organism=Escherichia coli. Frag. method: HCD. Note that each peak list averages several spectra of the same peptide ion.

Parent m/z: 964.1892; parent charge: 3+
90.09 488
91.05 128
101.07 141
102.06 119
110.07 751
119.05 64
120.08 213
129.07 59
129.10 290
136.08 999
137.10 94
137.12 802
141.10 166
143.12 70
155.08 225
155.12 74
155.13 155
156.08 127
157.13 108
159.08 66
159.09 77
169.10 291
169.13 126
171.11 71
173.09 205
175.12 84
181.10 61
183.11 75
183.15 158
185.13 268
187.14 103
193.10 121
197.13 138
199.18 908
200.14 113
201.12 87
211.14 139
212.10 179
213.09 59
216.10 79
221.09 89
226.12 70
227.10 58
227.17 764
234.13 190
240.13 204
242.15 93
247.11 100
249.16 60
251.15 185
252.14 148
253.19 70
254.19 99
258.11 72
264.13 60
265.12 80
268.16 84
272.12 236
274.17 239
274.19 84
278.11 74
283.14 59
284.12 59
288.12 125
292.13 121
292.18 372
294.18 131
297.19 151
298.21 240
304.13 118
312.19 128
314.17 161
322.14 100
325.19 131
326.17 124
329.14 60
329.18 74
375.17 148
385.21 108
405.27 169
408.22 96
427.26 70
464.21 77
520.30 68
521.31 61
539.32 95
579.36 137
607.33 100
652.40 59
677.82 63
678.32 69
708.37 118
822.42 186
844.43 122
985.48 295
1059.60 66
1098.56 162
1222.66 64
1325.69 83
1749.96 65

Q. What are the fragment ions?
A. 102.06 (Imm-E); 110.07 (Imm-H); 136.08 (Imm-Y); 137.12 (y1-H2O+); 155.13 (y1+); 199.18 (a2+); 227.17 (b2+); 258.11 (internal EAG); 272.12 (internal AEA); 274.17 (y2-H2O+); 288.12 (internal TAD); 292.13 (internal AGY); 292.18 (y2+); 294.18 (internal PLT-H2O); 298.21 (b3+); 304.13 (internal GYT-H2O); 312.19 (internal PLT); 314.17 (internal LAE); 322.14 (internal GYT); 329.14 (internal AEAG); 329.18 (internal TIN); 385.21 (internal LAEA); 405.27 (y3+); 427.26 (b4+); 520.30 (y4+); 539.32 (internal PLTIN); 607.33 (y5+); 652.40 (internal PLTINL); 708.37 (y6+); 822.42 (y7+); 985.48 (y8+); 1098.56 (y9+); 1325.69 (y11+); 1749.96 (y15+)

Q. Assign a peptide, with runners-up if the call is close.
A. LLAEAGYTADK[+8.0142]PLTINLLYNTSDLHK[+8.0142], high

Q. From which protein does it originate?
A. Periplasmic oligopeptide-binding protein OppA (oppA, P23843), residues 373 to 398.

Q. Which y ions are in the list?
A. y1, y2, y3, y4, y5, y6, y7, y8, y9, y11 and y15.